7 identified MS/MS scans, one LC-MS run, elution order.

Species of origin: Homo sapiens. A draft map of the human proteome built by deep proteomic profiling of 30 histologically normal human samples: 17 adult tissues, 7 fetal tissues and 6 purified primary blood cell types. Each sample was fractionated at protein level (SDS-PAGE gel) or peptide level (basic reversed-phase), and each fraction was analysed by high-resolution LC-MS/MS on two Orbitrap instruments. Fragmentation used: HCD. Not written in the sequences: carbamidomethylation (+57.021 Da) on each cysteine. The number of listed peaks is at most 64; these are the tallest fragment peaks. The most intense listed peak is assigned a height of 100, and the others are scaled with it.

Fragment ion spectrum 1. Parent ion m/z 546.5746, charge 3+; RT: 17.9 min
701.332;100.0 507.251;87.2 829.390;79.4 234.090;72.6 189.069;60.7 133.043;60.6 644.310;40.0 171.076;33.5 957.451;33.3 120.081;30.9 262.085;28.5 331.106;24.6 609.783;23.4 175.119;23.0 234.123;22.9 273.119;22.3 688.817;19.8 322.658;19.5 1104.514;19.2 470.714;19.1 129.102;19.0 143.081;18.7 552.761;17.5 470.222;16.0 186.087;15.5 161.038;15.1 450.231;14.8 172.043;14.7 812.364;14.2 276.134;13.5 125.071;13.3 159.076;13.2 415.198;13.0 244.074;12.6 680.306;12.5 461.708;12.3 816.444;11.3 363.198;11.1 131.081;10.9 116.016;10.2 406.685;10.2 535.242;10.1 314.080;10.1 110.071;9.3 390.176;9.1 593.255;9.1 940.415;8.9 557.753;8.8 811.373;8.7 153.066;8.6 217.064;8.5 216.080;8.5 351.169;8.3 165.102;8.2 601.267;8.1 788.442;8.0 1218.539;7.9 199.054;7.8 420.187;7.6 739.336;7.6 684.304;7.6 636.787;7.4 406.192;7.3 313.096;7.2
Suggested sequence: CTSANFQQGHGSSTR (very high, 99%)
Bond coverage: 12 of 14
Protein's organism: Homo sapiens
Annotation: 110.071 = imm. H, 120.081 = imm. F, 131.081 = internal SA-28, 133.043 = a1, 159.076 = internal SA, 175.119 = y1, 186.087 = internal AN, 234.090 = a2, 244.074 = b2-18, 262.085 = b2, 273.119 = internal SAN, 276.134 = internal FQ, 322.658 = y6^2+, 331.106 = b3-18, 351.169 = y7^2+, 363.198 = y3, 390.176 = internal NFQ, 406.192 = y8-18^2+, 406.685 = y8-17^2+, 415.198 = y8^2+, 420.187 = internal SANF, 450.231 = y4, 470.222 = y9-18^2+, 470.714 = y9-17^2+, 507.251 = y5, 552.761 = y10^2+, 601.267 = y11-17^2+, 609.783 = y11^2+, 636.787 = y12-17^2+, 644.310 = y6, 680.306 = y13-17^2+, 684.304 = y7-17, 688.817 = y13^2+, 701.332 = y7, 739.336 = y14^2+, 811.373 = y8-18, 812.364 = y8-17, 829.390 = y8, 940.415 = y9-17, 957.451 = y9, 1104.514 = y10

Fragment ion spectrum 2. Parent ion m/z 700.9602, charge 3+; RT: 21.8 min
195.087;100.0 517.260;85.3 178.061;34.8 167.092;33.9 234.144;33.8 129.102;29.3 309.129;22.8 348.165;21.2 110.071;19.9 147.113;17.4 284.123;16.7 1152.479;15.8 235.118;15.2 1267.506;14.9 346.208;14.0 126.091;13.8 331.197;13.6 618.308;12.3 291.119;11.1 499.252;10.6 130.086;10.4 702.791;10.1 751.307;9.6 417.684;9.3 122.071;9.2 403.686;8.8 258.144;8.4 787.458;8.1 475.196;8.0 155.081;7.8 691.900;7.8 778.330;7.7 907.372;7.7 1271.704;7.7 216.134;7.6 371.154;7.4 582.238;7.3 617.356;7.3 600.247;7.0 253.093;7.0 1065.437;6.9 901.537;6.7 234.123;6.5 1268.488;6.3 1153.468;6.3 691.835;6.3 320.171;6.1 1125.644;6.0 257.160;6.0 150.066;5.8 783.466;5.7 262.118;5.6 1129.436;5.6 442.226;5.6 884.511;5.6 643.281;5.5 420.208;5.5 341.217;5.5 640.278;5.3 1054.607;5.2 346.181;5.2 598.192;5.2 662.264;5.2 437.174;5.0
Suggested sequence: GHNFGSPHDSGTECTPGESK (very high, 99%)
Bond coverage: 14 of 19
Protein's organism: Homo sapiens
Annotation: 110.071 = imm. H, 129.102 = y1-18, 130.086 = y1-17, 147.113 = y1, 155.081 = internal PG, 167.092 = a2, 195.087 = b2, 216.134 = y2-18, 234.123 = internal NF-28, 234.144 = y2, 235.118 = internal PH, 253.093 = internal HD, 262.118 = internal NF, 284.123 = internal PGE, 291.119 = b3-18, 309.129 = b3, 371.154 = internal PGES, 417.684 = b8^2+, 420.208 = y4, 437.174 = internal SPHD, 475.196 = b9^2+, 499.252 = y5-18, 517.260 = y5, 582.238 = b6-18, 600.247 = b6, 618.308 = y6, 662.264 = b13^2+, 702.791 = y13^2+, 751.307 = y14^2+, 778.330 = y7, 907.372 = y8, 1065.437 = y10, 1152.479 = y11, 1267.506 = y12

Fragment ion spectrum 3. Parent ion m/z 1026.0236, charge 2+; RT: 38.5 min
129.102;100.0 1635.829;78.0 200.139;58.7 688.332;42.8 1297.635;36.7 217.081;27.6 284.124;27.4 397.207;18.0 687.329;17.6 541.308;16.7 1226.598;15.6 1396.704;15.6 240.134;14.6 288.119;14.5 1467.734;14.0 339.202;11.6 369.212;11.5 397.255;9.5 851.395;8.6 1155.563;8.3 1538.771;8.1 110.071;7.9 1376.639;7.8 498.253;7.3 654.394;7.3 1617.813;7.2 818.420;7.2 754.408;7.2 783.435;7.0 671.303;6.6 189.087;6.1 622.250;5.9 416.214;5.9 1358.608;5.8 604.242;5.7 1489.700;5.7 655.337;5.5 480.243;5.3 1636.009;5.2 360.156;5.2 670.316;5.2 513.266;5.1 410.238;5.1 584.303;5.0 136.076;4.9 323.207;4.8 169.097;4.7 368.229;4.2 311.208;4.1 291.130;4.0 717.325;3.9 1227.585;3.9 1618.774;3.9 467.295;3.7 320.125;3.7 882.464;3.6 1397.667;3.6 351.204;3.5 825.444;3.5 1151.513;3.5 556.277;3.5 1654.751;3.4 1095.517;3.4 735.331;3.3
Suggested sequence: SEAKPAAVAAENEEIGSHIK (very high, 99%)
Bond coverage: 13 of 19
Protein's organism: Homo sapiens
Annotation: 110.071 = imm. H, 129.102 = y1-18, 169.097 = internal PA, 189.087 = a2, 200.139 = internal AK, 217.081 = b2, 240.134 = internal PAA, 288.119 = b3, 339.202 = internal PAAV, 368.229 = internal AKPA, 397.255 = y3, 410.238 = internal PAAVA, 416.214 = b4, 513.266 = b5, 541.308 = y5, 584.303 = b6, 654.394 = y6, 655.337 = b7, 754.408 = b8, 783.435 = y7, 818.420 = y16^2+, 825.444 = b9, 882.464 = y17^2+, 1155.563 = y10, 1226.598 = y11, 1297.635 = y12, 1396.704 = y13, 1467.734 = y14, 1538.771 = y15, 1617.813 = y16-18, 1635.829 = y16

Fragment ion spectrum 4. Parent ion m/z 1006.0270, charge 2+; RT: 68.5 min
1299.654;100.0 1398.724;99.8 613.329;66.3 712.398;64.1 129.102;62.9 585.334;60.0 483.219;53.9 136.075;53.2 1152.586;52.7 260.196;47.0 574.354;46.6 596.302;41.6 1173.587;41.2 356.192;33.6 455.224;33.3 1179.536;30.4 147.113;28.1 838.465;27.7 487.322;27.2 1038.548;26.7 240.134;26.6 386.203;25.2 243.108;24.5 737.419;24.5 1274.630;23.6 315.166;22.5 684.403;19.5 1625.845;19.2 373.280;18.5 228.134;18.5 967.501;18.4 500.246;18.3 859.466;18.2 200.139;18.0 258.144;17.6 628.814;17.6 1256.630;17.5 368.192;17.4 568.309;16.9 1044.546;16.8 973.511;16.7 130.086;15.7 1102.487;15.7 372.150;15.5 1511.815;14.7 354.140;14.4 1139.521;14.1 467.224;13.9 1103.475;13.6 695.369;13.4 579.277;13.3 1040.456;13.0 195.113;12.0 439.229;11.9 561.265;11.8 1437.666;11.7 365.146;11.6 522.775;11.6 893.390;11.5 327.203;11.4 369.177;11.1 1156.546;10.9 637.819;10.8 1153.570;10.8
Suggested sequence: KEQNIVFNAETYSNLIK (very high, 99%)
Bond coverage: 15 of 16
Protein's organism: Homo sapiens
Annotation: 129.102 = y1-18, 130.086 = y1-17, 136.075 = imm. Y, 147.113 = y1, 200.139 = internal NI-28, 228.134 = internal NI, 240.134 = b2-18, 243.108 = internal QN, 258.144 = b2, 260.196 = y2, 315.166 = internal SNL, 327.203 = internal NIV, 354.140 = internal EQN-18, 356.192 = internal QNI, 365.146 = internal YSN, 368.192 = b3-18, 369.177 = b3-17, 372.150 = internal EQN, 373.280 = y3, 386.203 = b3, 483.219 = b4-17, 487.322 = y4, 500.246 = b4, 522.775 = b9^2+, 574.354 = y5, 585.334 = a5, 596.302 = b5-17, 613.329 = b5, 628.814 = b11-18^2+, 637.819 = b11^2+, 684.403 = a6, 695.369 = b6-17, 712.398 = b6, 737.419 = y6, 838.465 = y7, 859.466 = b7, 967.501 = y8, 973.511 = b8, 1038.548 = y9, 1044.546 = b9, 1152.586 = y10, 1173.587 = b10, 1256.630 = b11-18, 1274.630 = b11, 1299.654 = y11, 1398.724 = y12, 1511.815 = y13, 1625.845 = y14

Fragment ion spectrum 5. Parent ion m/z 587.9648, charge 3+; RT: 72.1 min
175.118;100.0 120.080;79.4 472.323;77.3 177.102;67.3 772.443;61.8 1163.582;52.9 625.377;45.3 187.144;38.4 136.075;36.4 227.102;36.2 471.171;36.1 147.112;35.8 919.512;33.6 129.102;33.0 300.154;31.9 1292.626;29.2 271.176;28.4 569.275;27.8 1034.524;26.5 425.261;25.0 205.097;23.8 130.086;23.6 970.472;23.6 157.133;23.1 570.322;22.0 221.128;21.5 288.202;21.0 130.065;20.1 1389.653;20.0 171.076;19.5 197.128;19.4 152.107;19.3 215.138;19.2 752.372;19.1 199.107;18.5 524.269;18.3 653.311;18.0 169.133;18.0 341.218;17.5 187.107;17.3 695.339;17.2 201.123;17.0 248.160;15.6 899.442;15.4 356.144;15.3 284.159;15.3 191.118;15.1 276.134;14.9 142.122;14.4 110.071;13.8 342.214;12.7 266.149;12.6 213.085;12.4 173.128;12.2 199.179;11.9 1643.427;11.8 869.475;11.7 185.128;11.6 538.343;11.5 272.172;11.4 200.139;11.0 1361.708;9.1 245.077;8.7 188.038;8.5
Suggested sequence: LTSAPEEDFFSIHIR (very high, 99%)
Bond coverage: 11 of 14
Annotation: 110.071 = imm. H, 120.080 = imm. F, 173.128 = internal SI-28, 175.118 = y1, 187.144 = a2, 197.128 = b2-18, 199.107 = internal PE-28, 201.123 = internal SI, 215.138 = b2, 227.102 = internal PE, 245.077 = internal ED, 271.176 = y2-17, 284.159 = b3-18, 288.202 = y2, 356.144 = internal PEE, 425.261 = y3, 471.171 = internal PEED, 538.343 = y4, 625.377 = y5, 695.339 = y11^2+, 772.443 = y6, 919.512 = y7, 1163.582 = y9, 1292.626 = y10

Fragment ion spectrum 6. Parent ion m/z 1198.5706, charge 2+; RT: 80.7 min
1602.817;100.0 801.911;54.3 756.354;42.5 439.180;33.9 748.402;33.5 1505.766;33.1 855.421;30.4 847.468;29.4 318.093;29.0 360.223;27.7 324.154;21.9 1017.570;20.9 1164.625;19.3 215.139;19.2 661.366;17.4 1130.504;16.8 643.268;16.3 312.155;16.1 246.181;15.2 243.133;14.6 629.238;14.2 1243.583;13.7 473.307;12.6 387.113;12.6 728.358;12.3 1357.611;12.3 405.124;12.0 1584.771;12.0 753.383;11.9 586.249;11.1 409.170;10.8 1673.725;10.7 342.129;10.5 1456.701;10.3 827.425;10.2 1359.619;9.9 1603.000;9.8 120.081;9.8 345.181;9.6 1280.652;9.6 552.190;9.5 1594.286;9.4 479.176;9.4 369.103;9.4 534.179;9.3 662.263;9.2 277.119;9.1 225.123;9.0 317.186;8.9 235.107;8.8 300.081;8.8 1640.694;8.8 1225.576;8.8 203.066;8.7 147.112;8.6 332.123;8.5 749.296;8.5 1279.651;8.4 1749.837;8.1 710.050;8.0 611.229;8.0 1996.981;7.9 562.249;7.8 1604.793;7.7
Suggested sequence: ELSDDSFPPEDFGIVSGMLNVK (very high, 99%)
Bond coverage: 13 of 21
Protein's organism: Homo sapiens
Annotation: 120.081 = imm. F, 147.112 = y1, 203.066 = internal SD, 215.139 = a2, 225.123 = b2-18, 235.107 = internal SF, 243.133 = b2, 246.181 = y2, 300.081 = internal SDD-18, 312.155 = b3-18, 318.093 = internal SDD, 324.154 = internal PPE, 342.129 = internal PED, 360.223 = y3, 405.124 = internal SDDS, 439.180 = internal PPED, 473.307 = y4, 586.249 = internal PPEDF, 629.238 = b6-18, 643.268 = internal PPEDFG, 661.366 = y6, 748.402 = y7, 753.383 = y14^2+, 801.911 = y15^2+, 847.468 = y8, 1017.570 = y10, 1164.625 = y11, 1279.651 = y12, 1280.652 = y12 isotope, 1505.766 = y14, 1602.817 = y15

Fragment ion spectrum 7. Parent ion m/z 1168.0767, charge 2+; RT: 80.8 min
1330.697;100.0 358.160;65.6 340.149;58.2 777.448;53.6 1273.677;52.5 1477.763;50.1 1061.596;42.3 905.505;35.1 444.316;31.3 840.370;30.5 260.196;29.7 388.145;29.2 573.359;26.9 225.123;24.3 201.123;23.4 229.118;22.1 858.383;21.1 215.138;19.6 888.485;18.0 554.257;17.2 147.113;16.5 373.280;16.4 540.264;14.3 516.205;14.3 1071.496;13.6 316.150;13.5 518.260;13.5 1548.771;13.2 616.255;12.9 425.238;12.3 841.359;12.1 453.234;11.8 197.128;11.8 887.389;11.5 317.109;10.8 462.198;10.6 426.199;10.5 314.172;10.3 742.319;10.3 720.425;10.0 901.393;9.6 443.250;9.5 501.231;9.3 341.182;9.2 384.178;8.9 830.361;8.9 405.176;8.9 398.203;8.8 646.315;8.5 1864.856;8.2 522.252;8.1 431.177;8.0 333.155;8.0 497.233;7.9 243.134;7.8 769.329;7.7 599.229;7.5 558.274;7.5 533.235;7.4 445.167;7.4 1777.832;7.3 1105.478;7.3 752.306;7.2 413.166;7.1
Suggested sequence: ELDLSDNAFGPDGVQGFEALLK (very high, 99%)
Bond coverage: 15 of 21
Protein's organism: Homo sapiens
Annotation: 147.113 = y1, 201.123 = internal LS, 215.138 = a2, 225.123 = b2-18, 229.118 = internal LD, 243.134 = b2, 260.196 = y2, 314.172 = internal EAL, 316.150 = internal DLS, 317.109 = internal SDN, 333.155 = internal NAF, 340.149 = b3-18, 358.160 = b3, 373.280 = y3, 388.145 = internal SDNA, 405.176 = internal GFEA, 431.177 = internal DLSD, 444.316 = y4, 453.234 = b4-18, 462.198 = internal QGFE, 497.233 = internal PDGVQ, 540.264 = b5-18, 554.257 = internal PDGVQG, 558.274 = b5, 573.359 = y5, 720.425 = y6, 769.329 = b7-18, 777.448 = y7, 840.370 = b8-18, 841.359 = b8-17, 858.383 = b8, 888.485 = y8-17, 905.505 = y8, 1061.596 = y10, 1273.677 = y12, 1330.697 = y13, 1477.763 = y14